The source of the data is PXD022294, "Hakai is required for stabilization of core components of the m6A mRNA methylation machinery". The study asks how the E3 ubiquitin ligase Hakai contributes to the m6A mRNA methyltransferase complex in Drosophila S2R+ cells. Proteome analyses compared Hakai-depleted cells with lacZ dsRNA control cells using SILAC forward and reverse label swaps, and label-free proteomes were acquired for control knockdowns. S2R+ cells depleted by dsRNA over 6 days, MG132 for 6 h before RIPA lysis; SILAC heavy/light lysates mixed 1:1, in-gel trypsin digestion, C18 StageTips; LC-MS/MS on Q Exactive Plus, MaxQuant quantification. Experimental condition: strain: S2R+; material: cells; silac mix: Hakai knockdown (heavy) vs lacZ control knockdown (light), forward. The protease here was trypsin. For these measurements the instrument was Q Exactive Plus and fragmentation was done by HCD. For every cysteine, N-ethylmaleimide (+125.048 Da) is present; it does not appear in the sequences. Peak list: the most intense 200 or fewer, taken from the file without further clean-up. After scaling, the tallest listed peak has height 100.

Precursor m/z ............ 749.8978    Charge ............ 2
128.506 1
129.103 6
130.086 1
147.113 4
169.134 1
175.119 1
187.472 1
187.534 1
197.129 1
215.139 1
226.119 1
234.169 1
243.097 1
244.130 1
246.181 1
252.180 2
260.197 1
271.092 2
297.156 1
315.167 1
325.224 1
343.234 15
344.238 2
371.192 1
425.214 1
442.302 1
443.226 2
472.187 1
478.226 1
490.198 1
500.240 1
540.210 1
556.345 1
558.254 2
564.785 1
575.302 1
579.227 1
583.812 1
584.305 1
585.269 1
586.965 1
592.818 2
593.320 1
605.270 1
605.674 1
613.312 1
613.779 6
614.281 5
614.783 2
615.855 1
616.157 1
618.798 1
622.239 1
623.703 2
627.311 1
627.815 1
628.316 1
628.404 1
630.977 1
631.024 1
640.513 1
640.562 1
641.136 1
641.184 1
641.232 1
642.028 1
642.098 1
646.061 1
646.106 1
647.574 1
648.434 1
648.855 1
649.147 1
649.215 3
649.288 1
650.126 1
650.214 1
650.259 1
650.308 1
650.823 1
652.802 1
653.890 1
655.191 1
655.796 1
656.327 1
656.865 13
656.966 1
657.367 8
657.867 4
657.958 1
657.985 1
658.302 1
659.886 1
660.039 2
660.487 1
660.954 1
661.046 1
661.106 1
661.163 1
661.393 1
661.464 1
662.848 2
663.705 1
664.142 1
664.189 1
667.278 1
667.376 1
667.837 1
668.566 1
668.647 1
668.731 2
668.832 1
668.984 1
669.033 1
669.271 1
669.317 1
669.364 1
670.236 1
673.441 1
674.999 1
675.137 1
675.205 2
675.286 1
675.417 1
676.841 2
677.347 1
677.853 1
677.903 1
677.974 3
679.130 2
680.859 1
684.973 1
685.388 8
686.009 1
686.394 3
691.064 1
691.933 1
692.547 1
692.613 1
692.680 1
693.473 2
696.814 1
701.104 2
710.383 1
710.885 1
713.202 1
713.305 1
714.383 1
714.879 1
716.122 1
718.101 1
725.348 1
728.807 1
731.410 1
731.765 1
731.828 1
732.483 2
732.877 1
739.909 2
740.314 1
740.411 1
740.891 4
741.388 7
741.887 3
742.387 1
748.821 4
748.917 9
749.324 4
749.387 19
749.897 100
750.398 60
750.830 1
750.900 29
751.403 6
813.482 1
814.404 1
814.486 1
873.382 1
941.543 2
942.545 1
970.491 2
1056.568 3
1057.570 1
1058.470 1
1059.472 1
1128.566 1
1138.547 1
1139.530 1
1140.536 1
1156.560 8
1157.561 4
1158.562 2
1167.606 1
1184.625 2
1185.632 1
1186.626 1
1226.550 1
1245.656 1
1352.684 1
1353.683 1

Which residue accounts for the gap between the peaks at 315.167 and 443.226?
Observed difference: 128.059. Matching residue: glutamine (Q). Residue mass: 128.059.

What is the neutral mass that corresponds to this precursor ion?
1497.781 Da [(m/z − 1.00728) × 2].

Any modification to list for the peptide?
None to report.

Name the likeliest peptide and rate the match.
#1 ADKQDQKENVPVK - 99%

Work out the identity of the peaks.
p^2+ = 749.90; p^2+ isotope = 750.40; p^2+ 2nd isotope = 750.90; y3 = 343.23; y11^2+ = 656.87; b10 = 1156.56; y6 = 685.39; y11^2+ isotope = 657.37; p-NH3^2+ = 741.39; p^2+ 3rd isotope = 751.40; y1-H2O = 129.10; y11^2+ 2nd isotope = 657.87; y1 = 147.11; p-H2O^2+ = 740.89; b10 isotope = 1157.56; y9 = 1056.57; p-NH3^2+ isotope = 741.89; y6 isotope = 686.39; b5 = 558.25; y8 = 941.54; b12^2+ = 676.84; b4 = 443.23; y3 isotope = 344.24; y10 = 1184.63; y10^2+ = 592.82; b10 2nd isotope = 1158.56; b12^2+ isotope = 677.35; y7 = 813.48; b10-NH3 = 1139.53; y10 isotope = 1185.63; b12^2+ 2nd isotope = 677.85; y9 isotope = 1057.57; int(VP-CO) = 169.13; int(VP) = 197.13; b7 = 814.40; b4-H2O = 425.21; y8 isotope = 942.55; y5 = 556.35; b3-H2O = 297.16; y1-NH3 = 130.09; y12^2+ = 714.38; y4 = 442.30; p-NH3^2+ 2nd isotope = 742.39; y10-NH3 = 1167.61; b12 isotope = 1353.68; y12^2+ isotope = 714.88; b10-H2O = 1138.55; b11^2+ = 627.31; y10-NH3^2+ = 584.31; b10-NH3 isotope = 1140.54; y10-H2O^2+ = 583.81; b3 = 315.17; y7 isotope = 814.49; b11-NH3^2+ = 618.80; y3-H2O = 325.22; y6-H2O = 667.38; b12 = 1352.68; y10^2+ isotope = 593.32; b12-H2O^2+ = 667.84; y2 = 246.18; int(DK) = 244.13; a10 = 1128.57; y10 2nd isotope = 1186.63; b11^2+ isotope = 627.82

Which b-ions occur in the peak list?
b3, b4, b5, b7, b10, b11 and b12.

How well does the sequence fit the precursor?
The theoretical m/z is 749.8966, which gives an error of +1.6 ppm.

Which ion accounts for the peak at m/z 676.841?
m/z: 676.841 | Ion: b12^2+ | Description: the first 12 residues (ADKQDQKENVPV), charge 2+